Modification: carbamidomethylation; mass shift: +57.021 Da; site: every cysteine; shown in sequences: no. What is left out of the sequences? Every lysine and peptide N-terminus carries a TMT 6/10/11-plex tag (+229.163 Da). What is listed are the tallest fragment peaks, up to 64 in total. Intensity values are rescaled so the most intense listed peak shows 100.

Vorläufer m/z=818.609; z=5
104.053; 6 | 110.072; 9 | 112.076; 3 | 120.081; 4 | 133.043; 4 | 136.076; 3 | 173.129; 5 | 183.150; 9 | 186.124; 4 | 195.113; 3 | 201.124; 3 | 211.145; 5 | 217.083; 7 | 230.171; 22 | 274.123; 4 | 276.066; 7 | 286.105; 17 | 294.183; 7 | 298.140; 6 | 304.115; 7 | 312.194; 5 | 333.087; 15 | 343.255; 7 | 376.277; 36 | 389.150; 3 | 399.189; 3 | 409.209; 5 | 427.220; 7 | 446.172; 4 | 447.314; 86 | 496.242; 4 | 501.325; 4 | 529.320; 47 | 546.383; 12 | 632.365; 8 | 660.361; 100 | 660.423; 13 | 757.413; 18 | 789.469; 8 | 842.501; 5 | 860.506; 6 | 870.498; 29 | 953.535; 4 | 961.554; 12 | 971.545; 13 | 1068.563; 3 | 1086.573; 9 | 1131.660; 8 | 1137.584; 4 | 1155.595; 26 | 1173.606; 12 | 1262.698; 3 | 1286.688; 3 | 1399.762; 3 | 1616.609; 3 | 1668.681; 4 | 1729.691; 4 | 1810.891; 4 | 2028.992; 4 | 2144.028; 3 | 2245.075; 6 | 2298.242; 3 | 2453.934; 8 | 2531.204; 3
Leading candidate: IGEMPLTDSILCDGLTDAFHNCHMGITAENVAK
Est. probability: 99%
Runners-up: -
Modified residues: only the fixed ones
Molecular formula: C169[13C]8H284N44[15N]2O56S4
Calculated mass: 4087.9881 Da
Share of listed intensity explained: 92%
Residues the ladder does not order: G2-E3, C12-L15, A18-F19, H20-H23, G25-I26
Fragment matches:
104.05,imm(M)
110.07,imm(H)
120.08,imm(F)
133.04,imm(C(cam))
173.13,internal-SI-CO
183.15,internal-PL-CO
201.12,internal-SI
211.15,internal-PL
217.08,internal-TD
230.17,intact tag
274.12,internal-LC
276.07,internal-CD
286.11,internal-TDS-H2O
294.18,internal-PLT-H2O
304.12,internal-TDS
312.19,internal-PLT
333.09,internal-CDG
343.26,b1
376.28,y1
389.15,internal-LCD
427.22,internal-PLTD
446.17,internal-LCDG
447.31,y2
501.33,a3
529.32,b3
546.38,y3
632.37,a4
660.36,b4
660.42,y4
757.41,b5
789.47,y5
842.50,y6-H2O
860.51,y6
870.50,b6
953.54,b7-H2O
961.55,y7
971.55,b7
1068.56,b8-H2O
1086.57,b8
1131.66,y9
1155.60,b9-H2O
1173.61,b9
1262.70,y10
1286.69,b10
1399.76,b11
1810.89,y14
2028.99,y16
2144.03,y17
2245.08,y18

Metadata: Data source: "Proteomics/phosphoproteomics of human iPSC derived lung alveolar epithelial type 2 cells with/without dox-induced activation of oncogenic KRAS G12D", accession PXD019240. The origin of the sample is Homo sapiens. Experimental condition: strain: iPSC line with NKX2-1 GFP and SFTPC tdTomato reporters; material: iPSC-derived alveolar epithelial type 2 cells; genotype: doxycycline-inducible KRAS G12D in AAVS1; extract: whole proteome; tmt mix: doxycycline vs vehicle. The proteins underwent trypsin digestion. Instrument used: Q Exactive HF-X. Fragment peaks have been charge-reduced to 1+ wherever their charge could be determined.